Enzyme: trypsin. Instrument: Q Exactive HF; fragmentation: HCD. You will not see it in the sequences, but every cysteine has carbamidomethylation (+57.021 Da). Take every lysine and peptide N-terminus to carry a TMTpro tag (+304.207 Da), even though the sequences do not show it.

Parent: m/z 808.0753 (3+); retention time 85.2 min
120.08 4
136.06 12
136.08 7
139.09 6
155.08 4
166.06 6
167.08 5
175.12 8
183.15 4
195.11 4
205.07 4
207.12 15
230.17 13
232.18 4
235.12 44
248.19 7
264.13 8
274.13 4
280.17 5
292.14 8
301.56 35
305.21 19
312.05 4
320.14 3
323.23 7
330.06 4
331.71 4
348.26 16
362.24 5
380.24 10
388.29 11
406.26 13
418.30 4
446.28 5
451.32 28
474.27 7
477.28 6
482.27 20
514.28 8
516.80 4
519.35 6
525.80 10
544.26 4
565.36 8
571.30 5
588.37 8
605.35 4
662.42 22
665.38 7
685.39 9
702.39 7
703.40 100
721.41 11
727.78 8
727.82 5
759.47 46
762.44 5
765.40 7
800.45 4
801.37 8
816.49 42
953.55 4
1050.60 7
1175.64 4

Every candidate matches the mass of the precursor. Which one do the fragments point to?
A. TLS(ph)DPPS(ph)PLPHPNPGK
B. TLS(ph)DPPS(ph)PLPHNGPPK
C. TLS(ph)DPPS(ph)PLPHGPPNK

Choice C (TLS(ph)DPPS(ph)PLPHGPPNK). Matched b and y ions per candidate: 9 for A, 9 for B and 14 for C.

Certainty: firm
Explained peaks:
m/z 155.08: internal-GP
m/z 195.11: internal-PP
m/z 207.12: internal-PH-CO
m/z 235.12: internal-PH
m/z 292.14: internal-PHG
m/z 305.21: cleaved tag
m/z 331.71: y3²⁺
m/z 380.24: y4²⁺
m/z 406.26: b1
m/z 451.32: y1
m/z 477.28: y6²⁺
m/z 519.35: b2
m/z 525.80: y7²⁺
m/z 565.36: y2
m/z 588.37: b3-H3PO4
m/z 662.42: y3
m/z 665.38: y10-H3PO4²⁺
m/z 703.40: b4-H3PO4
m/z 759.47: y4
m/z 762.44: y12-H3PO4²⁺
m/z 800.45: b5-H3PO4
m/z 801.37: b4
m/z 816.49: y5
m/z 953.55: y6
m/z 1050.60: y7